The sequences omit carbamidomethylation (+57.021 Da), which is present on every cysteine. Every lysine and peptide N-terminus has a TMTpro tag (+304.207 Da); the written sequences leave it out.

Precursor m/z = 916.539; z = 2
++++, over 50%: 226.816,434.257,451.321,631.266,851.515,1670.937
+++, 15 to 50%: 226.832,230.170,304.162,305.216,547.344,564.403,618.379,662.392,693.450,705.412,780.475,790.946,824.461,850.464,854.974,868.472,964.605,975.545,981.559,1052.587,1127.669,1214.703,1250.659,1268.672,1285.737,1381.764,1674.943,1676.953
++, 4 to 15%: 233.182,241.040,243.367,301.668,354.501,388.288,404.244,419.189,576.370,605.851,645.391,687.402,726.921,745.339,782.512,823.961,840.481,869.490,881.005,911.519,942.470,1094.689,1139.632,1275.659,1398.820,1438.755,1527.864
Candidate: EIASYLASELK
Match probability: 0.99
Modifications: only the fixed ones
Theoretical neutral mass: 1831.0588 Da
Share of listed intensity explained: 51%
Bonds covered: 10 of 10
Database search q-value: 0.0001
Precursor neutral mass: 1831.063 Da
Marked peaks: whole tag = 305.216, b1 = 434.257, y1 = 451.321, b2 = 547.344, y2 = 564.403, b3 = 618.379, b4-H2O = 687.402, y3 = 693.450, b4 = 705.412, y4 = 780.475, a5 = 840.481, b5-H2O = 850.464, y5 = 851.515, b5 = 868.472, y6 = 964.605, b6 = 981.559, b7 = 1052.587, y7 = 1127.669, b8 = 1139.632, y8 = 1214.703, b9-H2O = 1250.659, b9 = 1268.672, y9 = 1285.737, b10 = 1381.764, y10 = 1398.820

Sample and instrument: Cleavage enzyme: trypsin. MS/MS acquired on Orbitrap Fusion Lumos.